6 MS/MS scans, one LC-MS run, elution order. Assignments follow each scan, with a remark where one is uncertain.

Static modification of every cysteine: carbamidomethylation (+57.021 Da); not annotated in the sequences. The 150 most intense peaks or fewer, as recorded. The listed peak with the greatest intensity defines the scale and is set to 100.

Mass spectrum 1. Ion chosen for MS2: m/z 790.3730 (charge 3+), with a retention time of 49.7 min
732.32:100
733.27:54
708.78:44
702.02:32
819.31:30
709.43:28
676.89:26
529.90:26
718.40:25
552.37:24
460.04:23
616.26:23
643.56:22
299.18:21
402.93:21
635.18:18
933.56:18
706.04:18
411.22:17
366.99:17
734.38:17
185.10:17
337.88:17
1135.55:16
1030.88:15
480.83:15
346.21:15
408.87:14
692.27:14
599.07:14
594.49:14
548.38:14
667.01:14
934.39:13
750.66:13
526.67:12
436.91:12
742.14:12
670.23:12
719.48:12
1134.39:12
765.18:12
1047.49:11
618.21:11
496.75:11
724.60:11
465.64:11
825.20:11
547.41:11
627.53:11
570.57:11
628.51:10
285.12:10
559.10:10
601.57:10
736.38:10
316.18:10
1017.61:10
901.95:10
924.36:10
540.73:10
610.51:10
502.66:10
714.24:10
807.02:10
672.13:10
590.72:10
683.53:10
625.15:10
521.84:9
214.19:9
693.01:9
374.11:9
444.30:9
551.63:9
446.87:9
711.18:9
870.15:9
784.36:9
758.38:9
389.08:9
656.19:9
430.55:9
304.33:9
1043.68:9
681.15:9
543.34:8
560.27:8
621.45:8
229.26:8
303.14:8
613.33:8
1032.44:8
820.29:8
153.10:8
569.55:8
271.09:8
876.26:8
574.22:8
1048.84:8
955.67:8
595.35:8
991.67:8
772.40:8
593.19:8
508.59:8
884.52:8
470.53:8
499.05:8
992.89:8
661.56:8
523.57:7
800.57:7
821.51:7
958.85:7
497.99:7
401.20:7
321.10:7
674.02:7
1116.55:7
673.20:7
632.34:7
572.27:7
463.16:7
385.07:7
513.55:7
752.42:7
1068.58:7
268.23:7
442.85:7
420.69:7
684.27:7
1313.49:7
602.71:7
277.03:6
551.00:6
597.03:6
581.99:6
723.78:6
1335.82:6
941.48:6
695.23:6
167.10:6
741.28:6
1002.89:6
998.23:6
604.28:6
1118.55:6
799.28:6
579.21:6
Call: KRPTS[+79.9663]PSISGSGSGGNSPSSSAGAR
Assignment confidence: tentative, 45%
Competing matches: KRPTSPS[+79.9663]ISGSGSGGNSPSSSAGAR (speculative, 20%); KRPTSPSIS[+79.9663]GSGSGGNSPSSSAGAR (speculative, 15%); KRPTSPSISGS[+79.9663]GSGGNSPSSSAGAR (speculative, 10%)
Matched peaks for the first candidate:
ion	m/z
b2+ or y3-H2O+	285.12
y3+	303.14
y4+	374.11
y6+	548.38
b5-H3PO4+	552.37
b12++ or y7-NH3+	618.21
y7+	635.18
b23+++	708.78
y8+	732.32
y8+ isotope	733.27
b7-H3PO4+	736.38
y9+ or b17++	819.31
y10+	933.56
y10+ isotope	934.39
y12+	1047.49
b24-H3PO4++	1048.84
y13+	1134.39

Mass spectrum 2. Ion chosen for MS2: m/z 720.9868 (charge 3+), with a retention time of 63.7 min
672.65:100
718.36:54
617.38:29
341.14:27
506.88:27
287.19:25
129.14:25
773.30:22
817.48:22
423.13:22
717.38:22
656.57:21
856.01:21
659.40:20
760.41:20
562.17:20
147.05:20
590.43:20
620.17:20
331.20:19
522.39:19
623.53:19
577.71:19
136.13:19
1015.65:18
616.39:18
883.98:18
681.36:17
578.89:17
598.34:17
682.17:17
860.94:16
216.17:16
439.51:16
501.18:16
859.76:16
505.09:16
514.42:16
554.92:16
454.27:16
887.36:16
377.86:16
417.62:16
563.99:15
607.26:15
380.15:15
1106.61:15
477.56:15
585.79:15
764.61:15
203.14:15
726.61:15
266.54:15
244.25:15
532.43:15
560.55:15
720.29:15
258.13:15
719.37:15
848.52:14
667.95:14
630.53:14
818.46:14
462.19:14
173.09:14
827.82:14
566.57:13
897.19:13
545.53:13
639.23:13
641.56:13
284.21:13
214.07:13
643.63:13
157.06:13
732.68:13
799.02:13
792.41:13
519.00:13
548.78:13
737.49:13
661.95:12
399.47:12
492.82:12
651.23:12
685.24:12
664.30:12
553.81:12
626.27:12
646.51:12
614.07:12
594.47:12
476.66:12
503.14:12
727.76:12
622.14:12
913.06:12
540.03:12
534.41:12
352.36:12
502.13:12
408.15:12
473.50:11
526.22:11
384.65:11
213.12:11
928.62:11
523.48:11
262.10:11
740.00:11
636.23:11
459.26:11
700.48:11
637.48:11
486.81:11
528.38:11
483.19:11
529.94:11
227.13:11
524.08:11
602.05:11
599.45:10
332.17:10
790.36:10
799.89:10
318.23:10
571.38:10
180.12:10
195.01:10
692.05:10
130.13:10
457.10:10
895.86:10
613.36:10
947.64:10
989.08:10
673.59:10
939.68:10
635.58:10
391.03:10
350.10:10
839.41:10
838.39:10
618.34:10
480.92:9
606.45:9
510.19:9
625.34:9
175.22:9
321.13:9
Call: SDSKTPNS[+79.9663]GTCEVTYIGHK
Assignment confidence: tentative, 60%
Competing matches: SDSKTPNSGT[+79.9663]CEVTYIGHK (speculative, 25%); SDSKT[+79.9663]PNSGTCEVTYIGHK (speculative, 10%)
Matched peaks for the first candidate:
ion	m/z
Imm-Y	136.13
y1+	147.05
b2+	203.14
a3+	262.10
y2+	284.21
y3+	341.14
y4+	454.27
b5-H2O+	501.18
b10++	528.38
y9++	553.81
y5+	617.38
y5+ isotope	618.34
b12++ or b18+++	672.65
y6+	718.36
y6+ isotope	719.37
y7+	817.48
y7+ isotope	818.46

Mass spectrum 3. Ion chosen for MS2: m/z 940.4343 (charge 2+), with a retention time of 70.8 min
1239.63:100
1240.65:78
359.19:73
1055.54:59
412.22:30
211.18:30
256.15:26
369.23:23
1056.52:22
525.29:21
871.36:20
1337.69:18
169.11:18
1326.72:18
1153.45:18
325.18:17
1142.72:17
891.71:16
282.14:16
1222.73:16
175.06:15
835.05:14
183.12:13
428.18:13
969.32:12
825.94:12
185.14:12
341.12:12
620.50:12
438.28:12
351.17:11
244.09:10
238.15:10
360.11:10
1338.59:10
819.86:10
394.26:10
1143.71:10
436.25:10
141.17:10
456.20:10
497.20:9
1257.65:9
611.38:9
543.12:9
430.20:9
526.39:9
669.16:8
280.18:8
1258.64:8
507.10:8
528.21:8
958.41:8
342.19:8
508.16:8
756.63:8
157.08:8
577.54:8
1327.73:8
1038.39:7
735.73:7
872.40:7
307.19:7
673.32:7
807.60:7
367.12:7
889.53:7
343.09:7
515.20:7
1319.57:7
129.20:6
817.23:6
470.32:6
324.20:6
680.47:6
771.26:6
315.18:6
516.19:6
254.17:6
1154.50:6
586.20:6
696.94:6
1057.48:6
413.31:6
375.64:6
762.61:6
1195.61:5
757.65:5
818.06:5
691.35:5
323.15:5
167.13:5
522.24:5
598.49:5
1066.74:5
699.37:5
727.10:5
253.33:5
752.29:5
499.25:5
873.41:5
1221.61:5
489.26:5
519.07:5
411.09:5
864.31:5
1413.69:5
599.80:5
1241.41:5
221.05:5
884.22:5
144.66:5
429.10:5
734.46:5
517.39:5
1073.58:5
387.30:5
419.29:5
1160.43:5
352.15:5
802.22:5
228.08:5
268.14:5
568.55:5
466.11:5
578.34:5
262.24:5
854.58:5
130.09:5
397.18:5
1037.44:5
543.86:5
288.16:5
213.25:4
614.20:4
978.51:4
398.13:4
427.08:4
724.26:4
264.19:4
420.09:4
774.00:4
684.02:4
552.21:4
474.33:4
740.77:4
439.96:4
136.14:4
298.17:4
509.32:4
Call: LPASSSPSPSPTSSAS[+79.9663]PSR
Assignment confidence: fair, 75%
Competing matches: LPASSSPSPSPTSSASPS[+79.9663]R (speculative, 20%)
Matched peaks for the first candidate:
ion	m/z
y1-H2O+	157.08
y1+	175.06
a2+	183.12
b2+	211.18
y2-H2O+	244.09
a3+	254.17
y2+	262.24
b3-H2O+	264.19
b3+	282.14
a4+ or y3-H2O+	341.12
b4-H2O+	351.17
y3+	359.19
y3+ isotope	360.11
b4+	369.23
y4-H3PO4+	428.18
y4-H3PO4+ isotope	429.10
y9-H3PO4++	436.25
b5-H2O+	438.28
b5+	456.20
y5-H3PO4+	499.25
a6+	515.20
b6-H2O+	525.29
b6-H2O+ isotope	526.39
y6-H3PO4+	586.20
y7-H3PO4+	673.32
a8+	699.37
y7+	771.26
y18-H3PO4++	835.05
y9-H3PO4+	871.36
y8+	872.40
y8+ isotope	873.41
precursor-H3PO4++	891.71
y10-H3PO4+	958.41
y9+	969.32
y10-H2O+	1038.39
y11-H3PO4+	1055.54
y11+	1153.45
y11+ isotope	1154.50
y13-H3PO4+	1239.63
y13-H2O+	1319.57
y14-H3PO4+	1326.72
y14-H3PO4+ isotope	1327.73
y13+	1337.69
y13+ isotope	1338.59
y15-H3PO4+	1413.69

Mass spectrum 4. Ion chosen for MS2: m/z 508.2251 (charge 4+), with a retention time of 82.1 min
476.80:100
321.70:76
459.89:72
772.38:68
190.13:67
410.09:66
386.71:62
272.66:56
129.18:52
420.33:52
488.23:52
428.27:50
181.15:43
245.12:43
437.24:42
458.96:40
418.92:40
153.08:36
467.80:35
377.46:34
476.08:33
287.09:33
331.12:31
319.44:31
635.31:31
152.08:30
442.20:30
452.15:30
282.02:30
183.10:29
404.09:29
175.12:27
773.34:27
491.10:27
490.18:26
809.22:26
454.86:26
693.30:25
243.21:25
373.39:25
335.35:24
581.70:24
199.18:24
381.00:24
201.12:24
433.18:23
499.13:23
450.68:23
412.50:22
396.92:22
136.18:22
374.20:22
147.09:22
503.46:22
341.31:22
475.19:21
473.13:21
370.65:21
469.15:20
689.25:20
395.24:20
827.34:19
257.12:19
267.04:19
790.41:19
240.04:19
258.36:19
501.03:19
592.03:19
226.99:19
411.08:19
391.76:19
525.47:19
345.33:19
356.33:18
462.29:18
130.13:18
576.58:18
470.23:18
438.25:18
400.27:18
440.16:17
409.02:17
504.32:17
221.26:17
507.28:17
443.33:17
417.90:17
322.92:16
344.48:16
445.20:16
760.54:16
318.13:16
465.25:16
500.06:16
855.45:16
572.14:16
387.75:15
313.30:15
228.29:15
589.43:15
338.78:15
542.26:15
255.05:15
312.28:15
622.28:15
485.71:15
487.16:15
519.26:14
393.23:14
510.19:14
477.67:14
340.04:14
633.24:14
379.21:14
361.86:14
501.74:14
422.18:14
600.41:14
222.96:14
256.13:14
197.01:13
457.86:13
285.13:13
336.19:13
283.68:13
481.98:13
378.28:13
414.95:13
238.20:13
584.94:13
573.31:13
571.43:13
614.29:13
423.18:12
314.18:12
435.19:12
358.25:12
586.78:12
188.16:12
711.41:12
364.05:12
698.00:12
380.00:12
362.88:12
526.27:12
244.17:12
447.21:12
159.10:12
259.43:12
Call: EKTS[+79.9663]T[+79.9663]PPLPM[+15.9949]HFNAQR
Assignment confidence: tentative, 50%
Competing matches: EKT[+79.9663]ST[+79.9663]PPLPM[+15.9949]HFNAQR (tentative, 45%)
Matched peaks for the first candidate:
ion	m/z
y1+	175.12
a3+	331.12
y9+++	377.46
b4-H3PO4+	428.27
b8-H3PO4++	458.96
y4+	488.23
y5+	635.31
y6+	772.38
y6+ isotope	773.34

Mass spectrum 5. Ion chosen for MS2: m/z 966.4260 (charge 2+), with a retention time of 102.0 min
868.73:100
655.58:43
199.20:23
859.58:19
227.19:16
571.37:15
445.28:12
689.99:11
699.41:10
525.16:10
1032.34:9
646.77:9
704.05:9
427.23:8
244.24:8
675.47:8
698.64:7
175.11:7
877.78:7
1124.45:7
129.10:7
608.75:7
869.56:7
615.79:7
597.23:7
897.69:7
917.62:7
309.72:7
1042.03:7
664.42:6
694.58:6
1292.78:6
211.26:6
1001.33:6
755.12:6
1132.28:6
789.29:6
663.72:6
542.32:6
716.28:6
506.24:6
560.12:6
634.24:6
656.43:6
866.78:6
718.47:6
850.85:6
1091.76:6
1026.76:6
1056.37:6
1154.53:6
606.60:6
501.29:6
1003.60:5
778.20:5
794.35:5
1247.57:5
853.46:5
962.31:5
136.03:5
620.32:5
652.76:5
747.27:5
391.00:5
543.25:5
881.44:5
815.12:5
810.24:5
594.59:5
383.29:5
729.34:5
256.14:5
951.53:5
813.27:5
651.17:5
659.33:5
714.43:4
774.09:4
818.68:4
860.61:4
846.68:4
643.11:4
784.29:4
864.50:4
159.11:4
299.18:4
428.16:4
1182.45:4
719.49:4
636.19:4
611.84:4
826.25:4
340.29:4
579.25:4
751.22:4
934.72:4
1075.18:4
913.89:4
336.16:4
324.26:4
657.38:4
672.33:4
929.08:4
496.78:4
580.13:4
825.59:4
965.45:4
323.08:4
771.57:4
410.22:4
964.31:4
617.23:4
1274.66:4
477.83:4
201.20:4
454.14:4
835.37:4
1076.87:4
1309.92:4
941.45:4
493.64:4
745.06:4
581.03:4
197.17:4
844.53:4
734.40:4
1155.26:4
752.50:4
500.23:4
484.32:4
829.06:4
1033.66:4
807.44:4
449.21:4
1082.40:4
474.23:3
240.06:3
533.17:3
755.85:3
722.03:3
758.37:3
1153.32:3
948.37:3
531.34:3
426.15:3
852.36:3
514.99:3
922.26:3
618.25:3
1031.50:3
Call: LLLSPAS[+79.9663]S[+79.9663]NVDDDRNR
Assignment confidence: fair, 65%
Competing matches: LLLS[+79.9663]PASS[+79.9663]NVDDDRNR (speculative, 20%); LLLS[+79.9663]PAS[+79.9663]SNVDDDRNR (speculative, 10%)
Matched peaks for the first candidate:
ion	m/z
y1+	175.11
a2+	199.20
b2+	227.19
b3+	340.29
y3+	445.28
y4-H2O+	542.32
y11-H3PO4++	655.58
b7-H3PO4+	664.42
a7+	734.40
b10-H2O+	1124.45
b12-H3PO4+	1274.66

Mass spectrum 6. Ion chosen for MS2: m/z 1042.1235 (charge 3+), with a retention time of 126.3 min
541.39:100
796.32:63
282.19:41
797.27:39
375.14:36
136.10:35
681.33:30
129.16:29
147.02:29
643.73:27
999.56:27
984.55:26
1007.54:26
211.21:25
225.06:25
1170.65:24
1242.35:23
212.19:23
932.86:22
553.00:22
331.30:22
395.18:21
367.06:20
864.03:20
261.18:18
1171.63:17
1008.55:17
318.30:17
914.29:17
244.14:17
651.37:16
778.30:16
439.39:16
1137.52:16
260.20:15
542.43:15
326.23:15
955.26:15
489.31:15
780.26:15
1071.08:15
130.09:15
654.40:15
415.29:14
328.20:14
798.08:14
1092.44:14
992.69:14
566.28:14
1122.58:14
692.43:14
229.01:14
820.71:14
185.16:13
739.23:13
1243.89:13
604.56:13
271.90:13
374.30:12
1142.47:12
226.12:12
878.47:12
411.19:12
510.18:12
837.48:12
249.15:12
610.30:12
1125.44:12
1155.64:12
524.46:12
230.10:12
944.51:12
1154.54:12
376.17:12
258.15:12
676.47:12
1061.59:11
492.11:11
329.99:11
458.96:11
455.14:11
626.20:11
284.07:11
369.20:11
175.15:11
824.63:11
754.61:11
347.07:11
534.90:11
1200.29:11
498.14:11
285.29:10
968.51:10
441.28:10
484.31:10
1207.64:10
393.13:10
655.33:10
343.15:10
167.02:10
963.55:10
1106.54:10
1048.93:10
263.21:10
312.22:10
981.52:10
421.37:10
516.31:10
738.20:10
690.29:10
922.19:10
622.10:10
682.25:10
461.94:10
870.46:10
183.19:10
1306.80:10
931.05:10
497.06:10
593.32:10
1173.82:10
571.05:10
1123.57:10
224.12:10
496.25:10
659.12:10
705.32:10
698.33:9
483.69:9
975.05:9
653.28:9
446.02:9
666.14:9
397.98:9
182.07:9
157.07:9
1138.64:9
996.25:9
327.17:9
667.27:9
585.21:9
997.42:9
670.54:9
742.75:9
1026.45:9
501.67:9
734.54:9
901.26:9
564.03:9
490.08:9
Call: HSTLGNADPNYLNDDDESS[+79.9663]DDDLPLALK
Assignment confidence: tentative, 50%
Competing matches: HSTLGNADPNYLNDDDES[+79.9663]SDDDLPLALK (tentative, 40%); HSTLGNADPNY[+79.9663]LNDDDESSDDDLPLALK (speculative, 10%)
Matched peaks for the first candidate:
ion	m/z
Imm-Y	136.10
y1+	147.02
b2+	225.06
y2+	260.20
b3+	326.23
y3+	331.30
b5+	496.25
y5+	541.39
y5+ isotope	542.43
b6+	610.30
y6+	654.40
b7+	681.33
b7+ isotope	682.25
b8+	796.32
b8+ isotope	797.27
y9+	999.56
b10+	1007.54
b10+ isotope	1008.55
y11-H3PO4+	1155.64
b11+	1170.65
b11+ isotope	1171.63

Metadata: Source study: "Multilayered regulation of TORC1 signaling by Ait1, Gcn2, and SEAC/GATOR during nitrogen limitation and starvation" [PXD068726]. The sample was obtained from Saccharomyces cerevisiae. Peptides were generated by digestion with trypsin. Measurements were performed with Orbitrap Fusion Lumos as the instrument. Fragments were measured at unit resolution, so match them within 0.5 m/z.